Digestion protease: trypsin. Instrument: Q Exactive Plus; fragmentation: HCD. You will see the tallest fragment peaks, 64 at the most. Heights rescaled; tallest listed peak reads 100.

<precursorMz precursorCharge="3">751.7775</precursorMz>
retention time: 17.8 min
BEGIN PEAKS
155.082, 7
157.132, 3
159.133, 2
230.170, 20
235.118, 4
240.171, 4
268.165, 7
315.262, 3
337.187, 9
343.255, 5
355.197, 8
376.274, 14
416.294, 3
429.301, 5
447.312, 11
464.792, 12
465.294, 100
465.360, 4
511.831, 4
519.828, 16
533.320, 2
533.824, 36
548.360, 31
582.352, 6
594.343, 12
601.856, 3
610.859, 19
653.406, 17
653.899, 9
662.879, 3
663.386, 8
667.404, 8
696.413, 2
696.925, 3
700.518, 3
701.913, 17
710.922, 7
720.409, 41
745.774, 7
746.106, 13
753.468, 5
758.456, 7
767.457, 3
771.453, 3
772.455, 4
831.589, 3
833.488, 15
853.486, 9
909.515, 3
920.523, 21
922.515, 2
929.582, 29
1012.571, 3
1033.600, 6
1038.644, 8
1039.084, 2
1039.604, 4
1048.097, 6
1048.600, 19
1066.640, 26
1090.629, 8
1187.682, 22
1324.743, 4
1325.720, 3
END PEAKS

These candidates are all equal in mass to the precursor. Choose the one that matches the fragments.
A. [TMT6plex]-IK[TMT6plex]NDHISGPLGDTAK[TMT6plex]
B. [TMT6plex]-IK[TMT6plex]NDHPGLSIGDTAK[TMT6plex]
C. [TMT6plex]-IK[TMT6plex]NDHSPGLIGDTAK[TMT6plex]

Final answer: B, [TMT6plex]-IK[TMT6plex]NDHPGLSIGDTAK[TMT6plex].

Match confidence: 0.99
Fragment ions: 376.274 = y1; 447.312 = y2; 548.360 = y3; 663.386 = y4; 720.409 = y5; 833.488 = y6; 920.523 = y7; 1033.600 = y8; 1090.629 = y9; 1187.682 = y10; 594.343 = y10 2+; 1324.743 = y11; 662.879 = y11 2+; 343.255 = b1; 700.518 = b2; 929.582 = b4; 465.294 = b4 2+; 1066.640 = b5; 533.824 = b5 2+; 582.352 = b6 2+; 610.859 = b7 2+; 667.404 = b8 2+; 710.922 = b9 2+; 767.457 = b10 2+; 853.486 = b12 2+; 429.301 = y2-H2O; 601.856 = b7-H2O 2+; 701.913 = b9-H2O 2+; 758.456 = b10-H2O 2+; 315.262 = a1; 1038.644 = a5; 745.774 = precursor-H2O 3+; 746.106 = precursor-NH3 3+; 155.082 = int. PG; 235.118 = int. HP; 268.165 = int. PGL; 355.197 = int. PGLS; 230.170 = whole tag